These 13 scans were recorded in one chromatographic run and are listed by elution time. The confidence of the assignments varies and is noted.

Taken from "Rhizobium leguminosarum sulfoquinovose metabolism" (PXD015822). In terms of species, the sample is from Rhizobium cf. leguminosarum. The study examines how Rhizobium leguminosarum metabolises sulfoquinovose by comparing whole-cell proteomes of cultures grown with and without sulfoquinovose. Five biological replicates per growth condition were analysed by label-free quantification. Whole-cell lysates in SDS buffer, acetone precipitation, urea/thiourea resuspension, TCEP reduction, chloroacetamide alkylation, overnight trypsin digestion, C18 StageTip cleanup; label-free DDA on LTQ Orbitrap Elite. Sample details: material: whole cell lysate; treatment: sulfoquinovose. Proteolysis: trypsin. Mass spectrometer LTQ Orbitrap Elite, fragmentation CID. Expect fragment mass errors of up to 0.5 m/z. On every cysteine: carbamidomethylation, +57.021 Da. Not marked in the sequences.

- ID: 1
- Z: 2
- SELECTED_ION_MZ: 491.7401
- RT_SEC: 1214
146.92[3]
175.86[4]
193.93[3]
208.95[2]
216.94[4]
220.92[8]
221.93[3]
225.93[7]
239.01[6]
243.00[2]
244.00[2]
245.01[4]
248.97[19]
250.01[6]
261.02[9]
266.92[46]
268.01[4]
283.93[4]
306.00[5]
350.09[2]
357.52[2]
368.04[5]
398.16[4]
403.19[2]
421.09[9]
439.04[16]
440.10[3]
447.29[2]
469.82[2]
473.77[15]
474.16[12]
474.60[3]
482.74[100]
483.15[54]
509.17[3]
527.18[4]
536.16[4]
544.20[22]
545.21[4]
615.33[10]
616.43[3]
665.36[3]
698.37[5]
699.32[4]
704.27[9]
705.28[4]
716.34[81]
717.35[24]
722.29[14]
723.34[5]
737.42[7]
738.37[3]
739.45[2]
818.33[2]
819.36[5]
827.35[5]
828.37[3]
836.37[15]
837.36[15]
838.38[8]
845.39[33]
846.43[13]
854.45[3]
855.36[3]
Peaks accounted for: a(2) 239.01, b(2)-H2O 248.97, y(2) 261.02, b(2) 266.92, b(3)-H2O 350.09, b(3) 368.04, b(4)-H2O 421.09, b(4) 439.04, b(4) isotope 440.10, y(3) 447.29, precursor-H2O++ 482.74, y(4)-NH3 527.18, b(5) 536.16, y(4) 544.20, y(4) isotope 545.21, y(5) 615.33, y(5) isotope 616.43, y(6)-H2O 698.37, b(6)-H2O 704.27, b(6)-H2O isotope 705.28, y(6) 716.34, y(6) isotope 717.35, b(6) 722.29, b(6) isotope 723.34, b(7)-H2O 818.33, b(7)-NH3 819.36, y(7)-H2O 827.35, b(7) 836.37, y(7) 845.39, y(7) isotope 846.43
Rank 1: HETAPWNK (prob. 99%)
Chemical formula: C44H63N13O13; Error: -1.2 ppm; Cleavages seen: 7 of 7; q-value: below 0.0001

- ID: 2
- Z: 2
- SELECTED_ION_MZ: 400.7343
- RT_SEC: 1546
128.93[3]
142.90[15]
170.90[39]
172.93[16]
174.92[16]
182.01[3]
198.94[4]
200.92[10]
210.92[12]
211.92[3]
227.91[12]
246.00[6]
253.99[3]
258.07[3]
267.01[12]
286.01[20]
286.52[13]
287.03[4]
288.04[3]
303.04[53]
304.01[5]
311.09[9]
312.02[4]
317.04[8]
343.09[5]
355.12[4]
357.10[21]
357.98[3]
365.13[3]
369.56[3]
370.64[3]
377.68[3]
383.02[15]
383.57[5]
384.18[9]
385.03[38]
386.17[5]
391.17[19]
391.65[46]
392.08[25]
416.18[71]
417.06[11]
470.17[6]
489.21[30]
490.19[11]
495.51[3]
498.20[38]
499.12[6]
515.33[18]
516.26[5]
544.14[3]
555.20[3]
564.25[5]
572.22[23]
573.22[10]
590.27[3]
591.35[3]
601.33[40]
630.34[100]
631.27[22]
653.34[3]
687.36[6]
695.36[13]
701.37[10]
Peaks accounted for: a(2) 142.90, b(2) 170.90, y(1) 174.92, y(2) 246.00, b(3) 286.01, y(3) 303.04, b(4) 385.03, b(4) isotope 386.17, precursor-H2O++ 391.65, y(4) 416.18, y(4) isotope 417.06, b(5) 498.20, b(5) isotope 499.12, y(5) 515.33, y(5) isotope 516.26, b(6) 555.20, y(6) 630.34, y(6) isotope 631.27, y(7) 701.37
Rank 1: VADVIGAR (prob. 99%)
Chemical formula: C34H61N11O11; Error: -1.4 ppm; Cleavages seen: 7 of 7; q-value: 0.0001

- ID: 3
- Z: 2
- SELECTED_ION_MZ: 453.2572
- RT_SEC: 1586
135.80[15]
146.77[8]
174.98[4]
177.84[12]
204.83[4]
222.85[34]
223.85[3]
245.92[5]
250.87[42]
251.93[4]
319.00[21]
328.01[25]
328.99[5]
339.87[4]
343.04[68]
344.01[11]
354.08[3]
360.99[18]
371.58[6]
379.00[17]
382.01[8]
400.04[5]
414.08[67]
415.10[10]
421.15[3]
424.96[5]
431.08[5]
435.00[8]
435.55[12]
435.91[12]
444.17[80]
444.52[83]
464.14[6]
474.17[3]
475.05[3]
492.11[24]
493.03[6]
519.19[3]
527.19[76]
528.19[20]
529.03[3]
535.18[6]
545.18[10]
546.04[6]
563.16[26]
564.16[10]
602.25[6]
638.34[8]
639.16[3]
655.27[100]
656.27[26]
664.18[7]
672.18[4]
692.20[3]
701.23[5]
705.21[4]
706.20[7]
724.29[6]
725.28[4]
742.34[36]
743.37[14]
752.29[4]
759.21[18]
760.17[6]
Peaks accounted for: a(2) 222.85, b(2) 250.87, y(6)++ 328.01, y(3) 343.04, b(3)-H2O 360.99, y(7)++ 371.58, b(3) 379.00, y(4) 414.08, y(4) isotope 415.10, precursor-H2O++ 444.52, a(4) 464.14, b(4)-H2O 474.17, b(4) 492.11, b(4) isotope 493.03, y(5) 527.19, y(5) isotope 528.19, a(5) 535.18, b(5)-H2O 545.18, b(5) 563.16, b(5) isotope 564.16, y(6)-NH3 638.34, y(6)-NH3 isotope 639.16, y(6) 655.27, y(6) isotope 656.27, y(7)-H2O 724.29, y(7) 742.34, y(7) isotope 743.37, b(7) 759.21, b(7) isotope 760.17
Rank 1: YSQLAPVK (prob. 99%)
Chemical formula: C42H68N10O12; Error: -2.2 ppm; Cleavages seen: 6 of 7; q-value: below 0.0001

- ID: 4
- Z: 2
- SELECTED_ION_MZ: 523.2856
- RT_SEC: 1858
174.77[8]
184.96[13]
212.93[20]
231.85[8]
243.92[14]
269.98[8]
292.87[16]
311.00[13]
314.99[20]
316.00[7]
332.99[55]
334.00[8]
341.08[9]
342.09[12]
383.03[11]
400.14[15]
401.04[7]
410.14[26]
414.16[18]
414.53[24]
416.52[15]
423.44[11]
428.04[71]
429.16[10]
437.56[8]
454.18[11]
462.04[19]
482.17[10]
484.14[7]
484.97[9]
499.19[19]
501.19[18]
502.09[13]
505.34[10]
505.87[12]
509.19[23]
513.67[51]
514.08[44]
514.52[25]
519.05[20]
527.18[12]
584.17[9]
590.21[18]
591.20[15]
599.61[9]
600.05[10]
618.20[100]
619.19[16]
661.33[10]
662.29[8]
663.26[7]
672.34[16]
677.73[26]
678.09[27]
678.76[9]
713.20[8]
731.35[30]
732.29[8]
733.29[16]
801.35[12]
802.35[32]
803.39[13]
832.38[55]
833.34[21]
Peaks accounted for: y(2) 231.85, b(3) 243.92, b(4) 314.99, y(3) 332.99, b(5)-H2O 410.14, b(5) 428.04, b(5) isotope 429.16, y(4) 462.04, b(6)-H2O 509.19, precursor-H2O++ 514.08, y(5) 519.05, b(6) 527.18, b(7) 584.17, y(6) 618.20, y(6) isotope 619.19, y(7) 731.35, y(7) isotope 732.29, y(8) 802.35, y(8) isotope 803.39
Rank 1: SGVALVGETGR (prob. 99%)
Chemical formula: C43H76N14O16; Error: +0.3 ppm; Cleavages seen: 7 of 10; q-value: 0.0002

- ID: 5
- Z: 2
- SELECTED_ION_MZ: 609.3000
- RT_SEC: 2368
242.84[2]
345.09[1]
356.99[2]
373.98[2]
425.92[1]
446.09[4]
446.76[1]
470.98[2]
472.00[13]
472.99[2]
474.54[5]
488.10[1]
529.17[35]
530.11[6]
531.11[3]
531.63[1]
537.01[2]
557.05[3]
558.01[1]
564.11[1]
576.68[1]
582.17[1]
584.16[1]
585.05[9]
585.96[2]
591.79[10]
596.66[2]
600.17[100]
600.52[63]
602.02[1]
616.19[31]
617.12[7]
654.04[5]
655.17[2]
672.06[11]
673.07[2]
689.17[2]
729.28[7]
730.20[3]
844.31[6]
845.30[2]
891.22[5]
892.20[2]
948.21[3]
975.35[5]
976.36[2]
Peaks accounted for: b(2) 242.84, y(3) 345.09, b(3)-NH3 356.99, b(4)-H2O 470.98, b(4)-NH3 472.00, b(4)-NH3 isotope 472.99, y(5) 529.17, y(5) isotope 530.11, b(5)-H2O 584.16, b(5)-NH3 585.05, b(5)-NH3 isotope 585.96, precursor-H2O++ 600.17, y(6) 616.19, y(6) isotope 617.12, b(6)-NH3 672.06, b(6)-NH3 isotope 673.07, b(6) 689.17, y(7) 729.28, y(7) isotope 730.20, y(8) 844.31, y(9) 975.35, y(9) isotope 976.36
Rank 1: QNMDLSPSGIR (prob. 99%)
Chemical formula: C49H84N16O18S; Error: -1.3 ppm; Cleavages seen: 6 of 10; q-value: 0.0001

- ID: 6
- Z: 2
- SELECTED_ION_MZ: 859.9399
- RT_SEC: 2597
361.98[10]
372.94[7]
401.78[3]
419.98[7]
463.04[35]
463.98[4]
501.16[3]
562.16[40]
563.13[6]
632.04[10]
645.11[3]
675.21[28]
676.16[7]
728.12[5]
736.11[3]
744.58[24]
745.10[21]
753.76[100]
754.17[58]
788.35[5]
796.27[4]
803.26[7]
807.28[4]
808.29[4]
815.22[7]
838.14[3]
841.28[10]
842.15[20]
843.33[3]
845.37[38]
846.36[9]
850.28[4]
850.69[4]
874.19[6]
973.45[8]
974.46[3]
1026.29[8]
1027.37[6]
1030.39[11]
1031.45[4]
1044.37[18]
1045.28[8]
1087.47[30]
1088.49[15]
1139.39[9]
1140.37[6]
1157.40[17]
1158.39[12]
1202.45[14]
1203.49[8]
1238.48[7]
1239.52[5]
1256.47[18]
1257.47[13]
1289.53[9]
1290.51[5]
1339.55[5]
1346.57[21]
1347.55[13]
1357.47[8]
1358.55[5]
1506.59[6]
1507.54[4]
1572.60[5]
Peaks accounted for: y(3) 361.98, b(3) 372.94, y(4) 463.04, y(4) isotope 463.98, y(5) 562.16, y(5) isotope 563.13, b(6) 632.04, y(13)++ 645.11, y(6) 675.21, y(6) isotope 676.16, b(8)-H2O 728.12, y(15)++ 753.76, y(7) 788.35, y(16)++ 803.26, y(8) 845.37, y(8) isotope 846.36, precursor-H2O++ 850.69, b(9) 874.19, y(9) 973.45, y(9) isotope 974.46, b(11)-H2O 1026.29, y(10) 1030.39, y(10) isotope 1031.45, b(11) 1044.37, b(11) isotope 1045.28, y(11) 1087.47, y(11) isotope 1088.49, b(12)-H2O 1139.39, b(12) 1157.40, b(12) isotope 1158.39, y(12) 1202.45, y(12) isotope 1203.49, b(13)-H2O 1238.48, b(13) 1256.47, b(13) isotope 1257.47, y(13) 1289.53, y(13) isotope 1290.51, b(14)-H2O 1339.55, y(14) 1346.57, y(14) isotope 1347.55, b(14) 1357.47, b(14) isotope 1358.55, y(15) 1506.59, y(15) isotope 1507.54, b(16) 1572.60
Rank 1: LVCGSDGGQGLIVTSQK (prob. 99%)
Chemical formula: C71H123N21O26S; Error: -1.0 ppm; Cleavages seen: 15 of 16; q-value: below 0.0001

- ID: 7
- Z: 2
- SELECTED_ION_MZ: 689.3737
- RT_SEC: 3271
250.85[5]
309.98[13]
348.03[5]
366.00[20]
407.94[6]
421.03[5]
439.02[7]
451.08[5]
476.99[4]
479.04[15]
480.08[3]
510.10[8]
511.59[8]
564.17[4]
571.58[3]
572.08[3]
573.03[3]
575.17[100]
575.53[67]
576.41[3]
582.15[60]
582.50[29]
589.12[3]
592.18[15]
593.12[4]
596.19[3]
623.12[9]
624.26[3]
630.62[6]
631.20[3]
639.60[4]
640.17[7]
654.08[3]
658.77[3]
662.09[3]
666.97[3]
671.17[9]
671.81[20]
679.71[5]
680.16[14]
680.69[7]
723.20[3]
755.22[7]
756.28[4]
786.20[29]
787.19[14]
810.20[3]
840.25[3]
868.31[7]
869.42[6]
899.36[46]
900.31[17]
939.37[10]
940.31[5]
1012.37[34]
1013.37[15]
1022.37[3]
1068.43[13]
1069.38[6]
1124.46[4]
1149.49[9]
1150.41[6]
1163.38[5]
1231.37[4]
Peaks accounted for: y(2) 309.98, b(3)-H2O 348.03, b(3) 366.00, y(3)-H2O 421.03, y(3) 439.02, a(4) 451.08, b(4) 479.04, b(4) isotope 480.08, y(4) 510.10, a(5) 564.17, y(9)++ 575.17, b(5) 592.18, b(5) isotope 593.12, y(5) 623.12, y(5) isotope 624.26, precursor-H2O++ 680.16, b(6) 755.22, b(6) isotope 756.28, y(6) 786.20, y(6) isotope 787.19, b(7) 868.31, y(7) 899.36, y(7) isotope 900.31, b(8) 939.37, b(8) isotope 940.31, y(8) 1012.37, y(8) isotope 1013.37, b(9) 1068.43, b(9) isotope 1069.38, y(9) 1149.49, y(9) isotope 1150.41, b(10) 1231.37
Rank 1: VEHLLYLAEYK (prob. 99%)
Chemical formula: C66H100N14O18; Error: -0.8 ppm; Cleavages seen: 9 of 10; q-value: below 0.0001

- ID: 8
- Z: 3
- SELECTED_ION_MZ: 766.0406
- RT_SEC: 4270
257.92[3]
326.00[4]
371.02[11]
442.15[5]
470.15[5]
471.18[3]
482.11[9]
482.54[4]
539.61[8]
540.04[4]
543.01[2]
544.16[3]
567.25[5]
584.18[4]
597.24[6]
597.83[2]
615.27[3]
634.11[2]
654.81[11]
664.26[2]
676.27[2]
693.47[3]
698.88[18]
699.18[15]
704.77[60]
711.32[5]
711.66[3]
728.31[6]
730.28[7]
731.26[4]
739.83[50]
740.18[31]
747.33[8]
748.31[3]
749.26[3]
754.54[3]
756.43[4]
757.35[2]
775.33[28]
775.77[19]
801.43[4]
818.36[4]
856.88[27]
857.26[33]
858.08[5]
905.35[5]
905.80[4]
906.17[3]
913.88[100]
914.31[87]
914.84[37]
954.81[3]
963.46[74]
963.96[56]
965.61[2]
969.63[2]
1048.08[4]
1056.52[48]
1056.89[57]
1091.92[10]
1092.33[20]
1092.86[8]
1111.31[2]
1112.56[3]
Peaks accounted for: b(3) 371.02, b(4) 470.15, y(8)++ 482.11, y(4) 544.16, b(5)-NH3 567.25, b(5) 584.18, y(5) 615.27, y(11)++ 654.81, y(18)-H2O+++ 698.88, y(18)+++ 704.77, y(12)++ 711.32, b(6)-NH3 730.28, y(13)++ 739.83, b(6) 747.33, b(6) isotope 748.31, y(14)++ 775.33, b(7)-NH3 801.43, b(7) 818.36, y(15)++ 857.26, y(16)++ 913.88, y(8) 963.46, y(18)++ 1056.89, y(19)++ 1092.33
Rank 1: IAWVNYAGLDDDPNHALQQR (prob. 99%)
Chemical formula: C101H150N30O32; Error: -1.4 ppm; Cleavages seen: 12 of 19; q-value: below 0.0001

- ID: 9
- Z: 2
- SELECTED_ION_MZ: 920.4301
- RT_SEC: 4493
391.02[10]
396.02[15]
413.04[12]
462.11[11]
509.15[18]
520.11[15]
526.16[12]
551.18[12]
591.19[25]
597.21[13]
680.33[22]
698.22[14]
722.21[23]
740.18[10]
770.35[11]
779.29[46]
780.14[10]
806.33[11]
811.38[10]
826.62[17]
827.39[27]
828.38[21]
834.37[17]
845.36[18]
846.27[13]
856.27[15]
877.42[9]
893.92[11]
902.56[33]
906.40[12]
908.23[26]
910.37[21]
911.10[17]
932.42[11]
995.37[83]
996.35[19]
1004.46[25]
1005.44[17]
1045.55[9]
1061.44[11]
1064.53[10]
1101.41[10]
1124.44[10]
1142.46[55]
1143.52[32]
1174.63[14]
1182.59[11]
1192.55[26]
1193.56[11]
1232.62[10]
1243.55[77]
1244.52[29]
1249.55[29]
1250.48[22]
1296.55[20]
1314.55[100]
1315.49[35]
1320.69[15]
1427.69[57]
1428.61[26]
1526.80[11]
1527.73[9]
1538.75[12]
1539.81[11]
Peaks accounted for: y(3) 391.02, y(4) 520.11, y(5) 591.19, b(8)-H2O 680.33, b(8) or y(13)-H2O++ 698.22, y(6) 722.21, y(7) 779.29, y(7) isotope 780.14, b(9)-H2O 827.39, b(9) 845.36, y(8) 908.23, b(10) 932.42, y(9) 995.37, y(9) isotope 996.35, b(11) 1061.44, b(12)-NH3 1101.41, y(10)-H2O 1124.44, y(10) 1142.46, y(10) isotope 1143.52, b(13)-NH3 1232.62, b(13) 1249.55, b(13) isotope 1250.48, b(14) 1320.69
Rank 1: AAGQVIASFSEGMAETDR (prob. 90%)
Chemical formula: C76H122N22O29S; Error: -0.7 ppm; Cleavages seen: 8 of 17; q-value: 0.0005

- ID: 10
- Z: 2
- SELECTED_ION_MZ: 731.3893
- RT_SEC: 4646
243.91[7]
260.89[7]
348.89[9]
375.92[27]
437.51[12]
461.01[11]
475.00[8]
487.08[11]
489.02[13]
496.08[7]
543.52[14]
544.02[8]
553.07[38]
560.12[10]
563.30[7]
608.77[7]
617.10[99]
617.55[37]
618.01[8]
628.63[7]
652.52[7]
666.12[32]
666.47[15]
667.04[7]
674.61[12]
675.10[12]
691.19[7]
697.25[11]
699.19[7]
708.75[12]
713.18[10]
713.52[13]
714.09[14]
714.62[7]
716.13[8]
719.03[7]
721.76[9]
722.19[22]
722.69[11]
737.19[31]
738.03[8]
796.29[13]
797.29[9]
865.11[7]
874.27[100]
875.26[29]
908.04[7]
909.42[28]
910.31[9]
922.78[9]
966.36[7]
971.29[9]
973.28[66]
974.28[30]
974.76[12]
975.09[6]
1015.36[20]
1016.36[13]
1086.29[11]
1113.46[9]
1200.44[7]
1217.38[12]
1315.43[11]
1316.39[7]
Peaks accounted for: y(2)-H2O 243.91, y(3) 348.89, b(3) 375.92, y(8)++ 437.51, a(4) 461.01, y(9)++ 487.08, b(4) 489.02, y(4) 496.08, y(5) 553.07, a(5) 560.12, y(11)++ 617.10, y(6) 666.12, y(12)++ 674.61, a(6) 697.25, precursor-H2O++ 722.19, y(7) 737.19, y(7) isotope 738.03, b(7) 796.29, y(8) 874.27, y(8) isotope 875.26, b(8) 909.42, b(8) isotope 910.31, b(9) 966.36, y(9) 973.28, y(9) isotope 974.28, y(10) 1086.29, b(10) 1113.46, b(11) 1200.44, b(12) 1315.43, b(12) isotope 1316.39
Rank 1: IDFLVHAIGFSDK (prob. 50%); else LDFIVHAIGFSDK (prob. 50%)

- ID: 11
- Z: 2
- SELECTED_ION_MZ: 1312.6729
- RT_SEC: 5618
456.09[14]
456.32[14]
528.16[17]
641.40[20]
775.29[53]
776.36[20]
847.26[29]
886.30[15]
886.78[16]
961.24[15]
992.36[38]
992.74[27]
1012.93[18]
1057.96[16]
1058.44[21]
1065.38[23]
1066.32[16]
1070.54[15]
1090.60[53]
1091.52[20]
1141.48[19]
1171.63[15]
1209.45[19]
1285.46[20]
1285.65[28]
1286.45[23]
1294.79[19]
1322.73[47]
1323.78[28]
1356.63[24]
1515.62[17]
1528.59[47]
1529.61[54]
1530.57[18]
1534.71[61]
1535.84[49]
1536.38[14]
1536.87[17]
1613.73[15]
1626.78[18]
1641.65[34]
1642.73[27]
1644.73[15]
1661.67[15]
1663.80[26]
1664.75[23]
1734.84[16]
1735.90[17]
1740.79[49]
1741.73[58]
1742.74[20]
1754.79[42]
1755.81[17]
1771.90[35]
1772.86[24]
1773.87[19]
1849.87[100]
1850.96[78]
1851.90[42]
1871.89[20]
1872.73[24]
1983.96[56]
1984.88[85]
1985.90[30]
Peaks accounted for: y(4) 456.32, b(6) 641.40, y(7) 775.29, y(7) isotope 776.36, y(18)++ 992.36, y(19)++ 1058.44, y(10) 1090.60, y(12)-NH3 1285.65, y(12)-NH3 isotope 1286.45, b(12) 1322.73, b(12) isotope 1323.78, y(14) 1515.62, b(14) 1534.71, b(14) isotope 1535.84, y(15)-NH3 1626.78, b(15) 1663.80, b(15) isotope 1664.75, b(16) 1734.84, b(16) isotope 1735.90, y(16)-NH3 1754.79, y(16)-NH3 isotope 1755.81, y(16) 1771.90, y(16) isotope 1772.86, b(17) 1849.87, b(17) isotope 1850.96, y(18) 1983.96
Rank 1: VLALLMPDQQGRPDEADFGDIVPK (prob. 90%)
Chemical formula: C116H186N30O37S; Error: -0.1 ppm; Cleavages seen: 10 of 23; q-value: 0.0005

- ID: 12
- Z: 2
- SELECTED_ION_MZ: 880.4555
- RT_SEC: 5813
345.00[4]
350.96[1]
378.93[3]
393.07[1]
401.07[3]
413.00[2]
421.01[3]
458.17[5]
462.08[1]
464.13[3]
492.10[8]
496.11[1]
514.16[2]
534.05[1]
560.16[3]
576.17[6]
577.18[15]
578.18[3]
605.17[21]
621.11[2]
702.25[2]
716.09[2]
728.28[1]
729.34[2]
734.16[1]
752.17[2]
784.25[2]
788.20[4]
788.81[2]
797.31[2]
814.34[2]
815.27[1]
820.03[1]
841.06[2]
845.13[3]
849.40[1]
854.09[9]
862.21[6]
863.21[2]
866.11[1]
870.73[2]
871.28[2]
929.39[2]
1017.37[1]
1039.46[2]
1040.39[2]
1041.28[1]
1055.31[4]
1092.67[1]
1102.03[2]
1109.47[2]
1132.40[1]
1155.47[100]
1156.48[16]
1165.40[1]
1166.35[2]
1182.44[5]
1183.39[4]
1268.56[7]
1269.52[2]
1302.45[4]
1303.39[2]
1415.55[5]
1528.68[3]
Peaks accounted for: y(4) 458.17, a(4) 464.13, b(4) 492.10, a(5) 577.18, b(5) 605.17, y(14)++ 788.20, b(9) 1017.37, b(10) 1132.40, y(11) 1155.47, y(11) isotope 1156.48, y(12) 1268.56, y(12) isotope 1269.52, b(12) 1302.45, b(12) isotope 1303.39, b(14) 1528.68
Rank 1: LACFIPEDADAVLLGR (prob. 99%)
Chemical formula: C78H126N20O24S; Error: -0.6 ppm; Cleavages seen: 7 of 15; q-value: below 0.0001

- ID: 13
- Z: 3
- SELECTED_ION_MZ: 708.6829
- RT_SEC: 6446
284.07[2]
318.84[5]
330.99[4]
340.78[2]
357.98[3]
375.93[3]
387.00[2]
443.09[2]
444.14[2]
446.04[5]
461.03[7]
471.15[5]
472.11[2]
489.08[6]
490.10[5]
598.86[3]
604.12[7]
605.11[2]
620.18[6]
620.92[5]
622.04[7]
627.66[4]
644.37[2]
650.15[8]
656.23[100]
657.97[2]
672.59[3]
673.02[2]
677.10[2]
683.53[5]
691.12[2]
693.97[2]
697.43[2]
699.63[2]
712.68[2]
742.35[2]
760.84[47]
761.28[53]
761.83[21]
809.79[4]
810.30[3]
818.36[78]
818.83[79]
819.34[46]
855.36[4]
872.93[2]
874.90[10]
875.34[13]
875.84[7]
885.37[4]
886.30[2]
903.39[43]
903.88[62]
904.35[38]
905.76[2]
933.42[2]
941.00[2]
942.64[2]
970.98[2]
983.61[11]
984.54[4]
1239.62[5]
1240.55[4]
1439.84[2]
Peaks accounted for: b(3) 318.84, b(4)-H2O 357.98, b(4) 375.93, b(5)-H2O 471.15, b(5)-H2O isotope 472.11, b(5) 489.08, b(6) 604.12, b(6) isotope 605.11, y(10)++ 620.18, y(17)-H2O+++ 650.15, y(17)+++ 656.23, y(11)++ 677.10, y(13)++ 761.28, y(14)++ 818.83, y(7) 855.36, y(15)++ 875.34, b(9) 885.37, b(9) isotope 886.30, y(16)++ 903.88, y(17)++ 983.61, y(10) 1239.62, y(10) isotope 1240.55
Rank 1: SACGIDPALPTWLADLMHR (prob. 99%)
Chemical formula: C93H146N26O27S2; Error: -1.1 ppm; Cleavages seen: 8 of 18; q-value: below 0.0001